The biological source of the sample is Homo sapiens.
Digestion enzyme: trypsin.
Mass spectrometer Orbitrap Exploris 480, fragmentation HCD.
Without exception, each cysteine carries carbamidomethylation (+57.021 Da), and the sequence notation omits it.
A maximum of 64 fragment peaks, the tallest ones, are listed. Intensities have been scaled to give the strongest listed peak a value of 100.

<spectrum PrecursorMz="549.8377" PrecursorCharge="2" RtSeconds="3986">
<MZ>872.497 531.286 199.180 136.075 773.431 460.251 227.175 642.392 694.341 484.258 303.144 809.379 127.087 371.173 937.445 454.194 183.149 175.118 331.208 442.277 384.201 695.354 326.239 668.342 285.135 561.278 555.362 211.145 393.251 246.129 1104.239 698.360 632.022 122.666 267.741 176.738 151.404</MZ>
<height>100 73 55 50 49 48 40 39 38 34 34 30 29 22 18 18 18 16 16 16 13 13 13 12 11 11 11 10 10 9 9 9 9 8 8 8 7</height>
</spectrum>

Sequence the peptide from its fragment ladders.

Neutral mass 1097.661 Da (precursor m/z 549.8377, 2+).

y series (read from the C-terminus; start 19.018, water plus a proton):
y1 175.118: +156.100 = R
y(n) 442.277: +267.159 = a stretch of undetermined residues
y(n) 555.362: +113.085 = L/I
y(n) 642.392: +87.030 = S
y(n) 773.431: +131.039 = M
y(n) 872.497: +99.066 = V
Going from the last y ion to the whole peptide (MH+): 226.17 = perhaps L/I + L/I

Stepping through the b ions from the N-terminus, beginning from a proton (1.007):
b2 227.175: +226.168 = perhaps L/I + L/I
b3 326.239: +99.064 = V

From these steps alone: {226.168}VMSL{267.159}R. L is written for L/I.

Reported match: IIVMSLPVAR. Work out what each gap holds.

II weighs 226.168, for the gap of 226.168.
PVA weighs 267.158, for the gap of 267.159.
The whole peptide comes to 1097.663 Da, against 1097.661 measured.

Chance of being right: 0.99
What each peak is:
  175.118 y1
  199.180 a2
  227.175 b2
  326.239 b3
  442.277 y4
  555.362 y5
  642.392 y6
  773.431 y7
  872.497 y8